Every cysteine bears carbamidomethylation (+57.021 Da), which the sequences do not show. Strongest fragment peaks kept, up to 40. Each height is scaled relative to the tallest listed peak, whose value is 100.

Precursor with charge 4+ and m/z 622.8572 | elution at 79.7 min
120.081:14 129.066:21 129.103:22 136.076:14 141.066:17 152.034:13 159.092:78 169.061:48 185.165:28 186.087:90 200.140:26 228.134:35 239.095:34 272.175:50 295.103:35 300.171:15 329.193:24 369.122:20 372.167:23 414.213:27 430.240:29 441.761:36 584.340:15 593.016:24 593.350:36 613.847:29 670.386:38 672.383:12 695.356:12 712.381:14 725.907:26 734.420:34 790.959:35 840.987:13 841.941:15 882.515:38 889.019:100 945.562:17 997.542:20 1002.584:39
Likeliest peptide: GQWINLPVLQLTKDPLKTPGR[Deamidated]L
Match probability: 80%
Other possibilities: GQWINLPVLQ[Deamidated]LTKDPLKTPGRL, probability 5%
Source protein: Aladin (AAAS, Q9NRG9) | Protein positions: 40-61 | Protein's organism: Homo sapiens | Measured neutral mass: 2487.400 Da
Fragment ions (best match):
- y8, 882.515
- y8^2, 441.761
- y9, 997.542
- y11^2, 613.847
- y12^2, 670.386
- y13^2, 734.420
- y14^2, 790.959
- y16^2, 889.019
- y16^3, 593.016
- y17^2, 945.562
- y18^2, 1002.584
- b2, 186.087
- b3, 372.167
- y13-NH3^2, 725.907
- b2-NH3, 169.061
- imm(W), 159.092
- y16^3 isotope, 593.350

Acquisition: Derived from Homo sapiens. Precursors were fragmented using HCD.